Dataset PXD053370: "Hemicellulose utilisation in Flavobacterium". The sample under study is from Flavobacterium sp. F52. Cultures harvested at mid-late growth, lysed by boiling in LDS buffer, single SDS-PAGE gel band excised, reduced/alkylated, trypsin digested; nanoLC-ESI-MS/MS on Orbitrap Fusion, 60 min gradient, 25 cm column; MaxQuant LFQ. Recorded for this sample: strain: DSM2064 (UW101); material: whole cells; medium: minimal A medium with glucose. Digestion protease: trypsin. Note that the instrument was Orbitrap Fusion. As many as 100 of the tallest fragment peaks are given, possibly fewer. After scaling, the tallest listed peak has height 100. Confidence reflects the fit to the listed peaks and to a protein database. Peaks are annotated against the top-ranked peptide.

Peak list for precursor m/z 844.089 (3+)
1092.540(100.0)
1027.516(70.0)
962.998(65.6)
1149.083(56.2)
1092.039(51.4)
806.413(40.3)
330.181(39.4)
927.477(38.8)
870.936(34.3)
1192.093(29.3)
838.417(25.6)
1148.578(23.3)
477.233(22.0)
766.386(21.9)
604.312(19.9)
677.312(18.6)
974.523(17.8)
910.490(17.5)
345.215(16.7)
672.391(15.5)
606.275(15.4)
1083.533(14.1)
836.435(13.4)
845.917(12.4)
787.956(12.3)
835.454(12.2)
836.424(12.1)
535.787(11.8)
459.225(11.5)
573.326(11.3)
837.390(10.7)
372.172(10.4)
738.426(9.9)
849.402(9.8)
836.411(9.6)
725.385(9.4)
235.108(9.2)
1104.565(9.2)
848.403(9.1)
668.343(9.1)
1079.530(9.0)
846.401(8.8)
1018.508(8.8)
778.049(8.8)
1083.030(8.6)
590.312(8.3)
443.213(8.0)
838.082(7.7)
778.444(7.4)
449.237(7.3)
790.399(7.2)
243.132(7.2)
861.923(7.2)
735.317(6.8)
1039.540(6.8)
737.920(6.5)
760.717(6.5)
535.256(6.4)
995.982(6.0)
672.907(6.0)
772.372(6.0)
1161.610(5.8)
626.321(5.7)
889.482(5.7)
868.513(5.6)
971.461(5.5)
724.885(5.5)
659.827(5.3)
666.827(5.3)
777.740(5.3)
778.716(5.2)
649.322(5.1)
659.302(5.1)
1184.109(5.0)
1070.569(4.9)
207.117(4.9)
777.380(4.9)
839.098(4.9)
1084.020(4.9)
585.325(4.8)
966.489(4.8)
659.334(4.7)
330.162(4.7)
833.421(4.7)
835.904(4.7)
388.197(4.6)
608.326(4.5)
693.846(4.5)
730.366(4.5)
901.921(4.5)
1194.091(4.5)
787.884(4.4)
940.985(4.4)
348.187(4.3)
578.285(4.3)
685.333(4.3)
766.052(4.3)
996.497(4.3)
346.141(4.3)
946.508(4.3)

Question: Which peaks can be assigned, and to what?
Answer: b2 = 235.108, LE internal = 243.132, b3-H2O = 330.181, y3 = 345.215, b3 = 348.187, LEE internal = 372.172, LEEA internal = 443.213, a4 = 449.237, b4-H2O = 459.225, b4 = 477.233, y5 = 573.326, y10++ = 604.312, b5 = 606.275, a6 = 649.322, b6-H2O = 659.302, y11-H2O++ = 659.334, y11-NH3++ = 659.827, y11++ = 668.343, y6 = 672.391, b6 = 677.312, y12++ = 724.885, y12++ isotope = 725.385, y19+++ = 766.052, b7 = 790.399, y13++ = 806.413, y7 = 835.454, precursor-H2O+++ = 838.082, precursor-NH3+++ = 838.417, b14++ = 848.403, y14-H2O++ = 861.923, y14++ = 870.936, y15++ = 927.477, y16++ = 962.998, y17-H2O++ = 1018.508, y17++ = 1027.516, y9 = 1079.530, y18-H2O++ = 1083.030, y18-NH3++ = 1083.533, y18++ = 1092.039, y18++ isotope = 1092.540, y19++ = 1148.578, y19++ isotope = 1149.083, y20++ = 1192.093

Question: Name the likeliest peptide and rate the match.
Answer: FSLEEALEYIQKDEYVEVTPK [99%]